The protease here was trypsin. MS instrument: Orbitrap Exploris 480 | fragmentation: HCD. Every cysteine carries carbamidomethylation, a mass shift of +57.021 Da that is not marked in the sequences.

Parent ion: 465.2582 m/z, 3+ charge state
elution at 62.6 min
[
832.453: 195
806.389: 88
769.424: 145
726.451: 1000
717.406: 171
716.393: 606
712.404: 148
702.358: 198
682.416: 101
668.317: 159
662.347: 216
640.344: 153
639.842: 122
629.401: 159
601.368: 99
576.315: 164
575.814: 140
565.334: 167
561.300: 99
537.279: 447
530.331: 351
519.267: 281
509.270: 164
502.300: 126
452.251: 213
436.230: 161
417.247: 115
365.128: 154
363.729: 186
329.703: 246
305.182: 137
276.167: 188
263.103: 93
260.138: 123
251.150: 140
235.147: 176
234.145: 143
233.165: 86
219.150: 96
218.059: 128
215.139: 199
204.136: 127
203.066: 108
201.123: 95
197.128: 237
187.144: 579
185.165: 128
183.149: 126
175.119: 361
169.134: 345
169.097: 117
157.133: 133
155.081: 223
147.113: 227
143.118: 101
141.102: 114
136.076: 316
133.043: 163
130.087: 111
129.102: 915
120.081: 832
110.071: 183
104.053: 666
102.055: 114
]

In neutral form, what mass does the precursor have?
Take the m/z, subtract 1.00728, multiply what remains by 3, and you get 1392.753 Da.

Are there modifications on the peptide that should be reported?
No, none to report.

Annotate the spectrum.
immonium E (102.055) | immonium M (104.053) | immonium H (110.071) | y1 (175.119) | b2 (251.150) | b5-H2O(2+) (260.138) | y6(2+) (363.729) | y3 (417.247) | b4 (436.230) | b5-H2O (519.267) | y4 (530.331) | b5 (537.279) | y5 (629.401) | b6 (668.317) | y6 (726.451)

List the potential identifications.
HIGQTMPVLLER (confidence 0.99)

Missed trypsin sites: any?
No site was missed.